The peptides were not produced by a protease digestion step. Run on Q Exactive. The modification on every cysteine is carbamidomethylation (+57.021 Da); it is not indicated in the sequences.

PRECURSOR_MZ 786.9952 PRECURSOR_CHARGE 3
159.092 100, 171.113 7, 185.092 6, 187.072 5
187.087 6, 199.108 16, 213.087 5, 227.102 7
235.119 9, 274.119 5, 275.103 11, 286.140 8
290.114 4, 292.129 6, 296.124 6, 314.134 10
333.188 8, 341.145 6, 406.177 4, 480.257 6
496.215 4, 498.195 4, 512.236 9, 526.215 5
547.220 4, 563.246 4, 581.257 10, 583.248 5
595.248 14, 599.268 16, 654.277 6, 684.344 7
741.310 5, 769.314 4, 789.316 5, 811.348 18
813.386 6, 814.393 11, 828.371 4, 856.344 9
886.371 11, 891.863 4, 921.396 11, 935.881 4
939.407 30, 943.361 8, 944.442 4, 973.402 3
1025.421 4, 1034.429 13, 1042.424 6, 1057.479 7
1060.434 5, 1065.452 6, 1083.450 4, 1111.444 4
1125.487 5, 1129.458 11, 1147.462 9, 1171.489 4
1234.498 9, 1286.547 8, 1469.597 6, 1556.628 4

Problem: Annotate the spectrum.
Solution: 159.092 -> imm W, 939.407 -> b9, 811.348 -> b8, 599.268 -> b6, 199.108 -> b2, 595.248 -> internal PHSASD, 1034.429 -> b20 2+, 921.396 -> b9-H2O, 886.371 -> y8, 1129.458 -> y21 2+, 314.134 -> internal SPE, 581.257 -> b6-H2O, 512.236 -> b5, 1234.498 -> y12, 235.119 -> internal PH, 1147.462 -> y11, 286.140 -> b3, 227.102 -> internal PE, 171.113 -> a2, 341.145 -> internal PDQ, 185.092 -> internal PS, 292.129 -> y2, 1042.424 -> y10-H2O, 296.124 -> internal SPE-H2O, 654.277 -> internal PESPDQ, 213.087 -> internal PD, 789.316 -> y7, 274.119 -> y2-H2O, 526.215 -> internal PESPD, 1060.434 -> y10, 1125.487 -> b10, 1025.421 -> b20-H2O 2+, 547.220 -> y5-H2O, 973.402 -> y9

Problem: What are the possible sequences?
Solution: TPSPESPDQWSSSSPHSASDWS
Certainty: 0.99